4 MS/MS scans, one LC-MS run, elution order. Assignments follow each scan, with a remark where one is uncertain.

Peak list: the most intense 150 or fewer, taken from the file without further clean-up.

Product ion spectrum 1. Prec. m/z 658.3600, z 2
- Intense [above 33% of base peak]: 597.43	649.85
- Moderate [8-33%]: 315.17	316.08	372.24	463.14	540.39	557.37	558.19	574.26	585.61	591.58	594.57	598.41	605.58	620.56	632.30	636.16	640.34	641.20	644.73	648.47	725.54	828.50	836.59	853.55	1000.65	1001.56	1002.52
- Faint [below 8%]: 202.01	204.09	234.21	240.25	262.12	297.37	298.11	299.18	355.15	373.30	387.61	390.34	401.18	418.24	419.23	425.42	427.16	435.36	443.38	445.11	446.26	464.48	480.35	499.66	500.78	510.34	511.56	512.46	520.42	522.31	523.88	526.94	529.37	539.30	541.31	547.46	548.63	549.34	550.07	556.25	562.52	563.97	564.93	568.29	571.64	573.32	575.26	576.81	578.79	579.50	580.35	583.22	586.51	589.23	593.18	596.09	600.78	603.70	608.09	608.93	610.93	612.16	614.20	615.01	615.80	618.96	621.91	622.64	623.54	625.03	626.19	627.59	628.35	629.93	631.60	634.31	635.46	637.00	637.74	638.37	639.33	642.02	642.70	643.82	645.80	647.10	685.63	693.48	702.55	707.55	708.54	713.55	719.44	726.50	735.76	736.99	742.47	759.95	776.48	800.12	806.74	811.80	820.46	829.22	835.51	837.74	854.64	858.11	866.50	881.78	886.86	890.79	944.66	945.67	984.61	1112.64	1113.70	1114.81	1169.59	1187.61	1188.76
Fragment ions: b2 (202.01); y3 (315.17); b4-NH3 (446.26); b4 (463.14); y5 (540.39); y5 isotope (541.31); y9^2 (558.19); b5-H2O (573.32); b5-NH3 (574.26); b10^2 (585.61); prec-H2O^2 (649.85); y6 (725.54); y6 isotope (726.50); b6 (776.48); y7-NH3 (836.59); y7-NH3 isotope (837.74); y7 (853.55); y7 isotope (854.64); b8-NH3 (984.61); y8 (1000.65); b8 (1001.56); b8 isotope (1002.52); b10 (1169.59)
Peptide: SNNFQK[+57.0215]PKPAK (favoured); else SNNFQKPK[+57.0215]PAK (outside chance)
Neutral mass: 1314.705 Da

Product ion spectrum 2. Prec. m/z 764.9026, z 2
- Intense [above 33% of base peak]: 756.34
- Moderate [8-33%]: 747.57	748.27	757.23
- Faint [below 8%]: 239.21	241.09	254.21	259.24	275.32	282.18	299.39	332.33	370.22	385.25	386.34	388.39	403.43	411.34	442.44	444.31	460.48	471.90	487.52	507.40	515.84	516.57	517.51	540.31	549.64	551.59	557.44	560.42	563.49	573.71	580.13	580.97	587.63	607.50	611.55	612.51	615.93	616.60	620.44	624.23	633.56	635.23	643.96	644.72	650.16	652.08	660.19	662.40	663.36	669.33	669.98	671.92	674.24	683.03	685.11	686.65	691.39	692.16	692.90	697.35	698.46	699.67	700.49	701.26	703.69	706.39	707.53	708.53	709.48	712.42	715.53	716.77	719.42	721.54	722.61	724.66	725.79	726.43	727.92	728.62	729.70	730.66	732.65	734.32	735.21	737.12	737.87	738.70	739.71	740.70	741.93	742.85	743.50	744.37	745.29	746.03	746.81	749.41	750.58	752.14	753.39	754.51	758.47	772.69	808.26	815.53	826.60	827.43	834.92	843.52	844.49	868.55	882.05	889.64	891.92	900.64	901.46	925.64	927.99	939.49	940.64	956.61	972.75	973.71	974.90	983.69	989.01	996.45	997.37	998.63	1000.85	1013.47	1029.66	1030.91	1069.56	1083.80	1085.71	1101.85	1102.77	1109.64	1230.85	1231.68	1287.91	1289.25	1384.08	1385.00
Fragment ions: prec-H2O^2 (756.34); b8-NH3 (996.45); b8-NH3 isotope (997.37); y10 (1230.85); y10 isotope (1231.68)
Peptide: [+57.0215]-QLEEEQQALQKK (uncertain); else QLE[+57.0215]EEQQALQKK (outside chance); else QLEE[+57.0215]EQQALQKK (outside chance)
Neutral mass: 1527.791 Da

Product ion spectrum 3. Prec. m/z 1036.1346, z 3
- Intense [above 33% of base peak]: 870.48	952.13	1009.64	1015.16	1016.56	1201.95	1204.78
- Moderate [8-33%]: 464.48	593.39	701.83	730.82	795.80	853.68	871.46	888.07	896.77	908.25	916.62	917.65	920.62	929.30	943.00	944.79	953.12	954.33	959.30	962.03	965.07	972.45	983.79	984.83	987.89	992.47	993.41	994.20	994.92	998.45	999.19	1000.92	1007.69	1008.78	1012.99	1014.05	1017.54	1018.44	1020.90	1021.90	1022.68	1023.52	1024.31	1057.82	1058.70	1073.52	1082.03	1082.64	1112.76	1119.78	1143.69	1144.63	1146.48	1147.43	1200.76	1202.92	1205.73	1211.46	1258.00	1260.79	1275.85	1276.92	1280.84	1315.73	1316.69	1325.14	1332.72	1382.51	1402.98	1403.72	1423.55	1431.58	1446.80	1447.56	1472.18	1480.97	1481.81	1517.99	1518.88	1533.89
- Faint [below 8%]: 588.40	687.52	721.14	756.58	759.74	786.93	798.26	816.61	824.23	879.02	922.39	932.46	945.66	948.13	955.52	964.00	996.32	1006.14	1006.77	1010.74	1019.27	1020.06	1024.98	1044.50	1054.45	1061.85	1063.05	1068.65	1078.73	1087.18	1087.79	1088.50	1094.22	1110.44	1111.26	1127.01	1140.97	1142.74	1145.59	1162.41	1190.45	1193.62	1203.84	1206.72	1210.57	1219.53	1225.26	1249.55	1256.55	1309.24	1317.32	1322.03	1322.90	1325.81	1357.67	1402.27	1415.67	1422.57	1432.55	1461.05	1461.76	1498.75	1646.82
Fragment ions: y4 (464.48); b5 (588.40); y5 (593.39); b6 (687.52); y6 (756.58); b14^2 (795.80); b7 (816.61); y7 (870.48); y7 isotope (871.46); b16^2 (896.77); y16^2 or a8 (916.62); y17^2 (952.13); y8 (983.79); y8 isotope (984.83); y18-H2O^2 (1016.56); y9 (1143.69); y9 isotope (1144.63); y20^2 (1146.48); y10 (1200.76); y21-H2O^2 (1201.95); b10 (1204.78); b10 isotope (1205.73); b22^2 (1258.00); b11 (1275.85); b11 isotope (1276.92); y11 (1315.73); y11 isotope (1316.69); b12 (1332.72); y24^2 (1382.51); b25^2 (1431.58); y25^2 (1446.80); b26^2 (1480.97); y14 (1646.82)
Peptide: LTEDEVEKLM[+15.9949]AGQEDSN[+0.9840]GC[+57.0215]INYEAFVK (probable); else LTEDEVEKLM[+15.9949]AGQEDSNGC[+57.0215]IN[+0.9840]YEAFVK (outside chance)
Bond coverage: 20 of 26 | Neutral mass: 3105.382 Da | Residues whose order the peaks leave open: L1-T2, D4-E5, K8-M10, D15-S16, A24-F25

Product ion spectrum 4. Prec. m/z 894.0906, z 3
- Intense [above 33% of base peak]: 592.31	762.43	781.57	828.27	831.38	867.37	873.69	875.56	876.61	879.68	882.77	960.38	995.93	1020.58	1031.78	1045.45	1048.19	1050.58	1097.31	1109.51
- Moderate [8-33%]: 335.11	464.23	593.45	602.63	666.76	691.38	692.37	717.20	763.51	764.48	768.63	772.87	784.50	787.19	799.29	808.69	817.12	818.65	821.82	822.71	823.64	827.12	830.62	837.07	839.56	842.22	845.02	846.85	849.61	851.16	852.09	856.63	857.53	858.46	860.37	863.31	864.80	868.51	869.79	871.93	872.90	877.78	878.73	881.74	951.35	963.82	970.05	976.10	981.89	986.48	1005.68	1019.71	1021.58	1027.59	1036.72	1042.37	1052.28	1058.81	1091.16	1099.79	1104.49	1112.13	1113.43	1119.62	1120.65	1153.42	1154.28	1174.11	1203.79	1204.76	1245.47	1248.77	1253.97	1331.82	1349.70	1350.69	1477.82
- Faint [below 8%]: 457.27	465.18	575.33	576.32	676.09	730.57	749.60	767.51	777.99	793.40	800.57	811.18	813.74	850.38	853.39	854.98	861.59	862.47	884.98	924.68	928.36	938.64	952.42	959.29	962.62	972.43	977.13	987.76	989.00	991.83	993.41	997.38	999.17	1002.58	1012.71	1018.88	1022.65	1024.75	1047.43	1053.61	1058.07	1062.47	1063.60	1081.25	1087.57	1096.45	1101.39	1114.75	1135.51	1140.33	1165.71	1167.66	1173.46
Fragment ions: y2 (335.11); y3 (464.23); y3 isotope (465.18); y4-NH3 (575.33); y4 (592.31); y4 isotope (593.45); y5 (691.38); y5 isotope (692.37); b12^2 (717.20); y6 or b6 (762.43); b13^2 (781.57); b14^2 (831.38); b7-NH3 (858.46); b7 (875.56); y16^2 or b16^2 (960.38); b8 (962.62); b17^2 (995.93); y8-H2O (1002.58); y8 (1020.58); y8 isotope (1021.58); b18^2 (1045.45); b19^2 (1109.51); y9 (1119.62); y9 isotope (1120.65); b21^2 (1253.97); b11 (1331.82); y11 (1349.70); y11 isotope (1350.69); y12 (1477.82)
Peptide: [+57.0215]-KKM[+15.9949]DADLSQLQTEVEEAVQEC[+57.0215]R (outside chance); else KK[+57.0215]M[+15.9949]DADLSQLQTEVEEAVQEC[+57.0215]R (outside chance); else K[+57.0215]KM[+15.9949]DADLSQLQTEVEEAVQEC[+57.0215]R (outside chance); else KKM[+15.9949]DAD[+57.0215]LSQLQTEVEEAVQEC[+57.0215]R (outside chance)
Neutral mass: 2679.250 Da

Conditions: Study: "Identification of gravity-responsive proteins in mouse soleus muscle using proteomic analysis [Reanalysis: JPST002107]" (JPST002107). The biological source of the sample is Mus musculus. Experimental condition: strain: C57BL/6J; material: soleus muscle; treatment: hindlimb unloading. Digestion was done with trypsin. Tandem mass spectra were obtained on LTQ Orbitrap Elite. The fragment scans are low resolution (about ±0.5 m/z).